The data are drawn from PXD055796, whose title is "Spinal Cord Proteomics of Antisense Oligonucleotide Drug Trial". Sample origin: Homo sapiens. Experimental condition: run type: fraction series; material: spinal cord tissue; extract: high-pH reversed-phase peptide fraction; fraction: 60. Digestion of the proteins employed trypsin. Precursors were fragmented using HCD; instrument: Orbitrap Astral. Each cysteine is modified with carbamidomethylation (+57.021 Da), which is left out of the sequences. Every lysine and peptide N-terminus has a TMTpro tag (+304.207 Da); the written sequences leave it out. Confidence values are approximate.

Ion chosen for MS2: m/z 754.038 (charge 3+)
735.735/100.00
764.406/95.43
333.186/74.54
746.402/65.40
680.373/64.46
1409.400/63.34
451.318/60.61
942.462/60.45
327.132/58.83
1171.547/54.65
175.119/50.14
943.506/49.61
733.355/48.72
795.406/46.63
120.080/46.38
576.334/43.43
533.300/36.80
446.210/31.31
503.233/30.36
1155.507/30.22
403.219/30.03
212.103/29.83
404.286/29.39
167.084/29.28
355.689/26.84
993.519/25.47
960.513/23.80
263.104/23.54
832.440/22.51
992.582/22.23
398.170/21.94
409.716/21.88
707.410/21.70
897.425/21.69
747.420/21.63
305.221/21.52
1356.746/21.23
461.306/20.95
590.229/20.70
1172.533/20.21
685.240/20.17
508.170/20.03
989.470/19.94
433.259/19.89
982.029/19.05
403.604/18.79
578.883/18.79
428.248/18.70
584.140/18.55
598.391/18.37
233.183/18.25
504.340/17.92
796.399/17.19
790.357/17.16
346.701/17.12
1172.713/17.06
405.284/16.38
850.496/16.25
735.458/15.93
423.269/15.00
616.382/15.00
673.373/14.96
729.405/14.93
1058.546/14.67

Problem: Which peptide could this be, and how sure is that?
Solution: VGDTSLDPNDFDFTVTGR
Confidence in the match: 0.98

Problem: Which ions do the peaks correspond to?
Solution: y1+ 175.119 | y3+ 333.186 | y5+ 533.300 | y6+ 680.373 | y7+ 795.406 | y8+ 942.462 | y10+ 1171.547 | b1+ 404.286 | b2+ 461.306 | b3+ 576.334 | b5+ 764.406 | b5-H2O+ 746.402 | internal DPN 327.132 | imm(F) 120.080

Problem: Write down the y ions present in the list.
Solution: y1, y3, y5, y6, y7, y8 and y10.

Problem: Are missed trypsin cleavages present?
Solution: No site was missed.